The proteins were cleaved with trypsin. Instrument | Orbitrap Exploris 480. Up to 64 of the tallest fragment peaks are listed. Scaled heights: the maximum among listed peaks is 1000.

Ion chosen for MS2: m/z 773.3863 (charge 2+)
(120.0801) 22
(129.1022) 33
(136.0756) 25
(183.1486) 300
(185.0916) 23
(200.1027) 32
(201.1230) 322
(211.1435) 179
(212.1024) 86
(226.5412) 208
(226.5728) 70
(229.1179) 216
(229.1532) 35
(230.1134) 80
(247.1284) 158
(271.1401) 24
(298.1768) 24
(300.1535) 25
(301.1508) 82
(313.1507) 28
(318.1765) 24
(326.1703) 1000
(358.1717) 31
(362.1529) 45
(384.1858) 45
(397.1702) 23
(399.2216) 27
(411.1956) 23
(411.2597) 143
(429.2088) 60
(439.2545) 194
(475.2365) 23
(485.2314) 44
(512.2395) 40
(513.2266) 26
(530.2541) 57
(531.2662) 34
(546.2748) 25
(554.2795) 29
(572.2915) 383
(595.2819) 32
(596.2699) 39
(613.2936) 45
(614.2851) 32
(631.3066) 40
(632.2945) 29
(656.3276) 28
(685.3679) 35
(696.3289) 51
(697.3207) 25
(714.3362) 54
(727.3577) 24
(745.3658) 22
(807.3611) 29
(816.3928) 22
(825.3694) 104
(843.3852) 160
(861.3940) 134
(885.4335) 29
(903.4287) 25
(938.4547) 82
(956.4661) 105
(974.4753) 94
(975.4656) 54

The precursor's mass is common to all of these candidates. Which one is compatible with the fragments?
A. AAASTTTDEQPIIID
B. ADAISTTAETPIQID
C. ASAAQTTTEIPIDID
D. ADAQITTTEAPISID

C

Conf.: 99%
What each peak is: 326.1703 PID internal; 572.2915 y5; 229.1179 y2-18; 439.2545 IPID internal; 843.3852 b9-18; 247.1284 y2; 861.3940 b9; 956.4661 b10-18; 974.4753 b10; 212.1024 b3-18; 301.1508 b4; 230.1134 b3; 429.2088 b5; 530.2541 b6; 714.3362 b8-18; 362.1529 y3; 613.2936 b7-18; 512.2395 b6-18; 631.3066 b7; 685.3679 y6; 614.2851 b7-17; 358.1717 SAAQ internal; 554.2795 y5-18; 513.2266 b6-17; 271.1401 AAQ internal; 411.1956 b5-18; 475.2365 y4